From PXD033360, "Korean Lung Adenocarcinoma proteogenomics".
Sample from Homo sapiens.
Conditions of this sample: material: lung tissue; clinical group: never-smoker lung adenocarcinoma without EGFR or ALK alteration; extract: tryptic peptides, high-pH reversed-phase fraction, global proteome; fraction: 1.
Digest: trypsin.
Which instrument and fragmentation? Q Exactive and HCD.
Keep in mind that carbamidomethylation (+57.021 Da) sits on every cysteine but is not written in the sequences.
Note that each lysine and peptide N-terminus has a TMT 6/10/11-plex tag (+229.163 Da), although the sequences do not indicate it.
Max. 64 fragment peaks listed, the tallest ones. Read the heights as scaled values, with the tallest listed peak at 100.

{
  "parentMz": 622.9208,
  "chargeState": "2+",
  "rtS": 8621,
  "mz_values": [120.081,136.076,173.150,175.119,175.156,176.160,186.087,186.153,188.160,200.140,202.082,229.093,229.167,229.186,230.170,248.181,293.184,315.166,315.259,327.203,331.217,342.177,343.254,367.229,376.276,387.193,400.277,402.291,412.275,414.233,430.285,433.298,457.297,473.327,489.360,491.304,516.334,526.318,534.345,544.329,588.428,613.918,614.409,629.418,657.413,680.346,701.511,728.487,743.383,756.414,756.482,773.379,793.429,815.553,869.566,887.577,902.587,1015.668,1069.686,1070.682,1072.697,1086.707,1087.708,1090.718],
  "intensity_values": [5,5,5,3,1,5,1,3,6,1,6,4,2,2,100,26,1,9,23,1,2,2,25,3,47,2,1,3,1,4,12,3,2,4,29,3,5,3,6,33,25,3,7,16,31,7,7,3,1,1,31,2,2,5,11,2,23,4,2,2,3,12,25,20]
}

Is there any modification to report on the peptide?
The answer is no.

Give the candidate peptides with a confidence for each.
ISNIVIK
Reliability: fairly high
Next best: LSNIVLK, very low

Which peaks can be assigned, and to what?
376.276: y(1), 489.360: y(2), 588.428: y(3), 701.511: y(4), 815.553: y(5), 902.587: y(6), 343.254: b(1), 430.285: b(2), 544.329: b(3), 657.413: b(4), 756.482: b(5), 869.566: b(6), 412.275: b(2)-H2O, 526.318: b(3)-H2O, 315.259: a(1), 402.291: a(2), 516.334: a(3), 629.418: a(4), 728.487: a(5), 613.918: p-H2O^2+, 614.409: p-NH3^2+, 202.082: SN internal, 315.166: SNI internal, 327.203: NIV internal, 414.233: SNIV internal, 230.170: tag ion

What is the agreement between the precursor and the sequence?
The expected m/z is 622.9208, making the error +0.1 ppm.

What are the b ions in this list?
b1, b2, b3, b4, b5 and b6.

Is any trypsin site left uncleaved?
No missed sites.

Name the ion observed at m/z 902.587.
m/z 902.587, ion y(6), the last 6 residues (SNIVIK), charge 1+.